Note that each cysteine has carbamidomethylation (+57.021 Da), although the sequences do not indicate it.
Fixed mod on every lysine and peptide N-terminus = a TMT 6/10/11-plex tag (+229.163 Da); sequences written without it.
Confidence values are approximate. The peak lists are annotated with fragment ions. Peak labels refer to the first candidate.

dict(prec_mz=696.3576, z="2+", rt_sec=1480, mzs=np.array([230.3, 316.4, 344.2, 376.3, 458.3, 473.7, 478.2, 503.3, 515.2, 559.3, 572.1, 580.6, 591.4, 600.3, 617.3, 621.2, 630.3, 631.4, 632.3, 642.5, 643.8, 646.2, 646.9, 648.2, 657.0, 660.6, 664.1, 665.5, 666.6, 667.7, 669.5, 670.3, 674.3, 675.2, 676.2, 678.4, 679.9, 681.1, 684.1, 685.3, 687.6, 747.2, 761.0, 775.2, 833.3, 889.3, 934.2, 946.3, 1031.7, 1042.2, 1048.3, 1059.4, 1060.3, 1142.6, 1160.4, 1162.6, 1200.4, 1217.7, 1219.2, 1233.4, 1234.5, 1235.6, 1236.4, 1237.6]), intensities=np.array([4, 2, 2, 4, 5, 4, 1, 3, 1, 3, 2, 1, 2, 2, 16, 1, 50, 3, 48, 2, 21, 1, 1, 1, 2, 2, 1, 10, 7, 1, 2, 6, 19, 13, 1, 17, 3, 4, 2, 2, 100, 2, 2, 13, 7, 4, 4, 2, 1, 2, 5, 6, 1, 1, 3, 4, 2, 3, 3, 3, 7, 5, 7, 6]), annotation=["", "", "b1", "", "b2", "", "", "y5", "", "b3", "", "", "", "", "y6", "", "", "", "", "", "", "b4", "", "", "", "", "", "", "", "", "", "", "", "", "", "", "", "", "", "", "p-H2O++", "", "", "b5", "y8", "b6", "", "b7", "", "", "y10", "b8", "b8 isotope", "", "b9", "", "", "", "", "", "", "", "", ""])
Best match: NNTSENGLTGR (confident, 99%)
Modifications: only the fixed ones
Molecular formula: C52[13C]4H95N18[15N]O22
Precursor error: +0.2 ppm
Matched intensity: 37%
Bond coverage: 9 of 10
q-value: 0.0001
Precursor neutral mass: 1390.701 Da

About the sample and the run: Sample from Mus musculus. Proteins were subjected to digestion with trypsin. Fragmentation was carried out by CID. MS2 resolution: low (0.5 m/z tolerance).